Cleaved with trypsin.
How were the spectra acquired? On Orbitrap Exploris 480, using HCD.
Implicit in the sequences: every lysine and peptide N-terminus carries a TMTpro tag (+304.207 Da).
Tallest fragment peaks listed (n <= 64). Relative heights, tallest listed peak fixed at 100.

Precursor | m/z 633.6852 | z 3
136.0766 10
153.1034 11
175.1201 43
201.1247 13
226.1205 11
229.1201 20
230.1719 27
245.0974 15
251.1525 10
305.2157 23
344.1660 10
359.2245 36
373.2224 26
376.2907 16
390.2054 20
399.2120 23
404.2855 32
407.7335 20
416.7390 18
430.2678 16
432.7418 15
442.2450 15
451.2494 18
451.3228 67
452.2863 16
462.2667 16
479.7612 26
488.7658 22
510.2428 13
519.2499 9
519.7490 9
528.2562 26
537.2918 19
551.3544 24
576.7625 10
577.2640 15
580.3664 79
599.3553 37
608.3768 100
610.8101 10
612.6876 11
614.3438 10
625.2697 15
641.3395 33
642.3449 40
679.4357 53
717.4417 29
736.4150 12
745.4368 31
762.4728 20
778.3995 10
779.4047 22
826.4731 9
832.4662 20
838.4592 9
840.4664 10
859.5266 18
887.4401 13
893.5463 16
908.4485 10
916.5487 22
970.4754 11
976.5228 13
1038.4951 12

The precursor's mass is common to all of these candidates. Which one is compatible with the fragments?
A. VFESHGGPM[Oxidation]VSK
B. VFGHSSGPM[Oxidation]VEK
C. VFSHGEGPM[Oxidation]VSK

B. Per candidate, the matched b and y ions number 3 for A, 16 for B and 5 for C.

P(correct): 99%
Peak annotations:
201.1247: int VE-CO
229.1201: int VE
245.0974: int PM[Oxidation]
305.2157: cleaved tag
344.1660: int PM[Oxidation]V
373.2224: b4++
376.2907: a1
404.2855: b1
407.7335: b5-H2O++
416.7390: b5++
430.2678: y5-CH4SO++
451.2494: b6-H2O++
451.3228: y1
462.2667: y5++
479.7612: b7-H2O++
488.7658: b7++
537.2918: b8++
551.3544: b2
580.3664: y2
608.3768: b3
610.8101: b9++
679.4357: y3
717.4417: a4
745.4368: b4
762.4728: y4-CH4SO
826.4731: y4
832.4662: b5
859.5266: y5-CH4SO
916.5487: y6-CH4SO
976.5228: b7